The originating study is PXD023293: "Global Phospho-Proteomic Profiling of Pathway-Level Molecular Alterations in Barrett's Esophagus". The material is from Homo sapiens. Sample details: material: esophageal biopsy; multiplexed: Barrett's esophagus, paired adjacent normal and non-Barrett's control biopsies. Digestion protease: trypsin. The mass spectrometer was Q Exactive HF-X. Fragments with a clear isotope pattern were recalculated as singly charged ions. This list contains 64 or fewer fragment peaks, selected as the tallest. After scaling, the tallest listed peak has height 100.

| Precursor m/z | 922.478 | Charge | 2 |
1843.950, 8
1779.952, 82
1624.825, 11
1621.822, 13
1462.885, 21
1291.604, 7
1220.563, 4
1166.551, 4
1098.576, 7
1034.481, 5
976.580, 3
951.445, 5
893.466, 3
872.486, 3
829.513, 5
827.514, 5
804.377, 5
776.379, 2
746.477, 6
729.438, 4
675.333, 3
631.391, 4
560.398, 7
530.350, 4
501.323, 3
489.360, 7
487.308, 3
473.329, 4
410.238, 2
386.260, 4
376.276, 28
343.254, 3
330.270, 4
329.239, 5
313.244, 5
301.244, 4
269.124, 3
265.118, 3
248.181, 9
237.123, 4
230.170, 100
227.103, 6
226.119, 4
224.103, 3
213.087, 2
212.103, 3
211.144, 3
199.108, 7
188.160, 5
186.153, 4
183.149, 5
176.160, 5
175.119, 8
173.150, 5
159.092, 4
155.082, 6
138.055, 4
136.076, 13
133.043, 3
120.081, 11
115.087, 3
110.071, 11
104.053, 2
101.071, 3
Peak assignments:
y1 +K[+229.1629]: 376.276
y2 +L: 489.360
y3 +A: 560.398
y4 +W: 746.477
b3 +[+42.0106]-C[+57.0215]DK[+229.1629]: 675.333
b4 +E: 804.377
b5 +F: 951.445
y5-CH4SO: 829.513
y6-CH4SO: 976.580
y8-CH4SO: 1462.885
b6-CH4SO: 1034.481
b7-CH4SO: 1220.563
b8-CH4SO: 1291.604
a4: 776.379
parent: 1843.950
M immonium: 104.053
F immonium: 120.081
C(cam) immonium: 133.043
W immonium: 159.092
whole tag: 230.170
Top candidate: [+42.0106]-C[+57.0215]DK[+229.1629]EFM[+15.9949]WALK[+229.1629] (confident, 99%)
Mods: acetylation on the N-terminus, carbamidomethylation on C1, a TMT 6/10/11-plex tag on K3, oxidation on M6 and a TMT 6/10/11-plex tag on K10; Calculated monoisotopic mass: 1842.9414 Da; Species: Homo sapiens